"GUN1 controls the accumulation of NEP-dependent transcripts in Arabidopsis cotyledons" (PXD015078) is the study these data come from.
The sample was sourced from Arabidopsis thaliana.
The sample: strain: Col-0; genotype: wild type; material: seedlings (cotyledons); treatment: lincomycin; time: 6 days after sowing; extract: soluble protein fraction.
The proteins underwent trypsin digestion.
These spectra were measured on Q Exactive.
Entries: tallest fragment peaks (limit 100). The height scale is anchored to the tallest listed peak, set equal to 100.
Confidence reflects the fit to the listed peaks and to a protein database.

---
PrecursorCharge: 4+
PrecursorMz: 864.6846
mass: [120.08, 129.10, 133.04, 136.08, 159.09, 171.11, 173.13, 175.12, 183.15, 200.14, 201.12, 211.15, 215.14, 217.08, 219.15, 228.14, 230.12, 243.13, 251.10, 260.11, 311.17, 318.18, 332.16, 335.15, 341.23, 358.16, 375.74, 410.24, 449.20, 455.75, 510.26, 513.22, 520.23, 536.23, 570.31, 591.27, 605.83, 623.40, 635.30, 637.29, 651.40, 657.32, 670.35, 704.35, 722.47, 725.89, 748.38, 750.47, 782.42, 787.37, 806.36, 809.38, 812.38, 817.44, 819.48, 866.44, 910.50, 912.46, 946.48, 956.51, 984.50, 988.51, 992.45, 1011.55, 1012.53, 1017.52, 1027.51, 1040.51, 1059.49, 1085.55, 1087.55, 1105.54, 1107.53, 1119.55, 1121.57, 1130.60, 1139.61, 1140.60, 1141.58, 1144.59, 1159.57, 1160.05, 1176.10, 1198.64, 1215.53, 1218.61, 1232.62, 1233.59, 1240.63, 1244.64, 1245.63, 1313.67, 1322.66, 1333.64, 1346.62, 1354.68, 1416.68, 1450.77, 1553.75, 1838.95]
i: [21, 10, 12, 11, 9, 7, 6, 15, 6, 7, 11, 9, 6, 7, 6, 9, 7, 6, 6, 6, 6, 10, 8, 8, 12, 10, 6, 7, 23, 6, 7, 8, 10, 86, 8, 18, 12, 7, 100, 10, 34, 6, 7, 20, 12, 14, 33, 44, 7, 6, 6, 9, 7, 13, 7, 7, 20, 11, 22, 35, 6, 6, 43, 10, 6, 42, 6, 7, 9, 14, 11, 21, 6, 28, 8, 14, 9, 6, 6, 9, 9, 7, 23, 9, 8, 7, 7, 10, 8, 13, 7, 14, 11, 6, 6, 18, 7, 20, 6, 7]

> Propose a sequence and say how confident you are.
{"ALRPGGVVC[+57.0215]TQAESLWLHM[+15.9949]DIIEDIVSNC[+57.0215]R": "99%"}

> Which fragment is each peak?
133.04  imm C(cam)
159.09  imm W
173.13  internal SL-CO
175.12  y1
201.12  internal SL
215.14  internal IE-CO
217.08  internal ES
230.12  internal TQ
243.13  internal IE
260.11  y4-NH3 2+
311.17  internal PGGV
335.15  y2
341.23  b3
358.16  internal IED
375.74  b8 2+
410.24  internal PGGVV
449.20  y3
455.75  b9 2+
513.22  internal LHM[+15.9949]D
536.23  y4
570.31  b11 2+
605.83  b12 2+
623.40  a7
635.30  y5
651.40  b7
670.35  b13 2+
722.47  a8
748.38  y6
750.47  b8
809.38  y13 2+
910.50  b9
988.51  b18 2+
992.45  y8
1011.55  b10
1105.54  y9
1119.55  b20 2+
1121.57  b11-H2O
1139.61  b11
1176.10  b21 2+
1218.61  y10
1232.62  b22 2+
1322.66  b13-NH3
1333.64  y11
1354.68  b24 2+
1416.68  y12-CH4SO
1553.75  y13-CH4SO
1838.95  b17

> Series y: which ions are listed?
y1, y2, y3, y4, y5, y6, y8, y9, y10, y11 and y13.

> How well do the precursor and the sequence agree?
Against the calculated m/z of 864.6772, the error is +8.6 ppm.